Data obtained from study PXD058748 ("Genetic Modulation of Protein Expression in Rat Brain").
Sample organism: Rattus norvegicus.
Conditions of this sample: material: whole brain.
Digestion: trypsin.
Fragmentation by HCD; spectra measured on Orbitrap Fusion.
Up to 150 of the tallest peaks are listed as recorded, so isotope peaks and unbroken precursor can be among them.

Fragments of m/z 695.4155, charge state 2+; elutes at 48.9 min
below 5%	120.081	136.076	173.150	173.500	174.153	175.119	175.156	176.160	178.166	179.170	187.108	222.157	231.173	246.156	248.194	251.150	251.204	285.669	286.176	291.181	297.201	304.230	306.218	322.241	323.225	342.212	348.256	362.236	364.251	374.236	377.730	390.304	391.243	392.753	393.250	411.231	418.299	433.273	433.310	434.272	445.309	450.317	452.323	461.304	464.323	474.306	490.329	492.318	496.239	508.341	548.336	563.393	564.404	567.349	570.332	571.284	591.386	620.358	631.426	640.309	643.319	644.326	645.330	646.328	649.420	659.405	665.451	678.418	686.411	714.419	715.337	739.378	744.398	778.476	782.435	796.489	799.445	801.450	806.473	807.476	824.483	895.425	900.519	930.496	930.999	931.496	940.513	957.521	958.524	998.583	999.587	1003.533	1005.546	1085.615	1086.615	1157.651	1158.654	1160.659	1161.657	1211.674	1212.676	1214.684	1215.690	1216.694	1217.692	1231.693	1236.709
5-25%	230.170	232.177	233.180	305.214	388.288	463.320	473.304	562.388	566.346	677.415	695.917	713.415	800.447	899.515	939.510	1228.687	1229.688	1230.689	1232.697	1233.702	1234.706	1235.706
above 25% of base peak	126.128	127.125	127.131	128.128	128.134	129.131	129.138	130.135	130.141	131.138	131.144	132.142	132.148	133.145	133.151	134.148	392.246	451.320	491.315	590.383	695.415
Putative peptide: [TMTpro]-SVVSFDK[TMTpro] (99%)
Modifications: a TMTpro tag on the N-terminus and a TMTpro tag on K7 | Molecular formula: C51[13C]14H106N10[15N]4O18 | Theoretical neutral mass: 1388.8161 Da | Precursor error: +0.3 ppm | Share of listed intensity explained: 86% | Bonds covered: 6 of 6 | Source protein: Scaffold attachment factor B1 (Safb, O88453) | Observed mass: 1388.816 Da | Residues the ladder does not order: none
Peak labels: Imm-F 120.08; reporter 126.13; reporter 127.13; reporter 127.13; reporter 128.13; reporter 128.13; reporter 129.13; reporter 129.14; reporter 130.14; reporter 130.14; reporter 131.14; reporter 131.14; reporter 132.14; reporter 132.15; reporter 133.15; reporter 133.15; reporter 134.15; internal VS 187.11; internal VVS 286.18; whole tag 305.21; whole tag M+1 306.22; a1 364.25; b1 392.25; b1 M+1 393.25; y1-H2O 433.31; y1 451.32; y1 M+1 452.32; a2 463.32; a2 M+1 464.32; b2-H2O 473.30; b2-H2O M+1 474.31; b2 491.32; b2 M+1 492.32; y2-H2O 548.34; a3 562.39; a3 M+1 563.39; y2 566.35; y2 M+1 567.35; b3 590.38; b3 M+1 591.39; a4 649.42; b4-H2O 659.41; b4 677.42; b4 M+1 678.42; prec-H2O²⁺ 686.41; prec²⁺ 695.42; prec²⁺ M+1 695.92; y3 713.42; y3 M+1 714.42; y4-H2O 782.44; a5 796.49; y4 800.45; y4 M+1 801.45; b5-H2O 806.47; b5-H2O M+1 807.48; b5 824.48; y5 899.52; y5 M+1 900.52; b6 939.51; b6 M+1 940.51; y6 998.58; y6 M+1 999.59